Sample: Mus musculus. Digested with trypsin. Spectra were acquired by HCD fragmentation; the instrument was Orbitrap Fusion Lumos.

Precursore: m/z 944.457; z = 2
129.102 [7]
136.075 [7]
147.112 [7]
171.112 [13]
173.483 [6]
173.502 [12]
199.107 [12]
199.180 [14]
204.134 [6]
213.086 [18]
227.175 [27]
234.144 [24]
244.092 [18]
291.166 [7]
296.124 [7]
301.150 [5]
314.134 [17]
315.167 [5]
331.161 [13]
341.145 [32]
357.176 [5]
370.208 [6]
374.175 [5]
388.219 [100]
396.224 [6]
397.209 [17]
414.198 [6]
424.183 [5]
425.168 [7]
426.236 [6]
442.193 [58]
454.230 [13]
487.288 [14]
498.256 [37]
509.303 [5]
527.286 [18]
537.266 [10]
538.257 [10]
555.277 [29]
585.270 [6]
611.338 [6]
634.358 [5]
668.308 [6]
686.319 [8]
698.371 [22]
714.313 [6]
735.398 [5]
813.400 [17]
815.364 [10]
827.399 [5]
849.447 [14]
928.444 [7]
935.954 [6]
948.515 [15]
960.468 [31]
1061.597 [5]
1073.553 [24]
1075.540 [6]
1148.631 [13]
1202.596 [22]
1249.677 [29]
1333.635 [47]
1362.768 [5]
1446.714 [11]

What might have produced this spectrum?
TPDQIMELFDSITYSK
Chance of being right: 0.99

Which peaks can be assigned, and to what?
y1-H2O = 129.10, immonium Y = 136.08, y1 = 147.11, a2 = 171.11, b2 = 199.11, int PD = 213.09, y2 = 234.14, int DQ = 244.09, b3-H2O = 296.12, b3 = 314.13, int PDQ = 341.15, int DQI = 357.18, int IME = 374.18, y3 = 397.21, a4 = 414.20, b4-H2O = 424.18, b4-NH3 = 425.17, b4 = 442.19, int PDQI = 454.23, y4 = 498.26, a5 = 527.29, b5-H2O = 537.27, b5 = 555.28, int PDQIM = 585.27, y5 = 611.34, b6-H2O = 668.31, b6 = 686.32, y6 = 698.37, int PDQIME = 714.31, y7 = 813.40, b7 = 815.36, b8 = 928.44, y8 = 960.47, y9 = 1073.55, y10 = 1202.60, y11 = 1333.64, y12 = 1446.71
Apparently also in the isolation window: ILVNSITSLVNTFVPSGK, 2+, precursor 945.04. Ions: y2 = 204.13, b2 = 227.18, y3 = 291.17, y4 = 388.22, y5 = 487.29, y6 = 634.36, y8 = 849.45, y9 = 948.52, y10 = 1061.60, y11 = 1148.63, y12 = 1249.68, y13 = 1362.77